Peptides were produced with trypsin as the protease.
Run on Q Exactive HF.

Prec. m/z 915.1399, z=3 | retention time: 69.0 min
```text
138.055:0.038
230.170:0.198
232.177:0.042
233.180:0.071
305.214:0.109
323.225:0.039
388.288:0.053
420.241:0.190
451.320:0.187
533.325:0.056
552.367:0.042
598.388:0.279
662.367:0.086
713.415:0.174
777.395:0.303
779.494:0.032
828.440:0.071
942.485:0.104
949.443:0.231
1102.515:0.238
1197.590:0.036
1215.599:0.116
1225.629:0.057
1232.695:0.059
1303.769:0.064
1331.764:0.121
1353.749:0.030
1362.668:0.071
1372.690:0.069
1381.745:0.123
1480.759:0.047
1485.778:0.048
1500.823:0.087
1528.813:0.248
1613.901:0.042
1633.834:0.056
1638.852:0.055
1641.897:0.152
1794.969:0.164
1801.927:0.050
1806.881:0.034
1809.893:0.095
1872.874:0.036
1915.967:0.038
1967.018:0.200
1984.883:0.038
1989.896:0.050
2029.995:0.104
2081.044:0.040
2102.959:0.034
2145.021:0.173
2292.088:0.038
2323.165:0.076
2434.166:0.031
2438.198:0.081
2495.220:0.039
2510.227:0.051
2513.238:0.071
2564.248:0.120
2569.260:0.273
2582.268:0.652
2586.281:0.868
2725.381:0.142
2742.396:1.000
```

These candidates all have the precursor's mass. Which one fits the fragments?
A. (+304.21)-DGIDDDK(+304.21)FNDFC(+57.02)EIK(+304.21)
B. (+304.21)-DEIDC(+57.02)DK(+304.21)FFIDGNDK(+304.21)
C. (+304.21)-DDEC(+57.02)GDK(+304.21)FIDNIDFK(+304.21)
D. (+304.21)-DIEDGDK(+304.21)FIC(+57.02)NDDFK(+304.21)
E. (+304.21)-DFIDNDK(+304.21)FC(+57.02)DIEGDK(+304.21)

D: (+304.21)-DIEDGDK(+304.21)FIC(+57.02)NDDFK(+304.21). Looking at matched b and y ions, we get 2 for A, 5 for B, 4 for C, 20 for D and 2 for E.

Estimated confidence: 99%
Peak annotations: {"y1+ +K(+304.21)": 451.320, "y2+ +F": 598.388, "y3+ +D": 713.415, "y4+ +D": 828.440, "y5+ +N": 942.485, "y6+ +C(+57.02)": 1102.515, "y7+ +I": 1215.599, "y8+ +F": 1362.668, "y9+ +K(+304.21)": 1794.969, "y11+ +GD": 1967.018, "b1+ +(+304.21)-D": 420.241, "b2+ +I": 533.325, "b3+ +E": 662.367, "b4+ +D": 777.395, "b6+ +GD": 949.443, "b7+ +K(+304.21)": 1381.745, "b8+ +F": 1528.813, "b9+ +I": 1641.897, "b10+ +C(+57.02)": 1801.927, "b11+ +N": 1915.967, "y7-H2O+": 1197.590, "a7+": 1353.749, "a8+": 1500.823, "a9+": 1613.901, "intact tag": 305.214}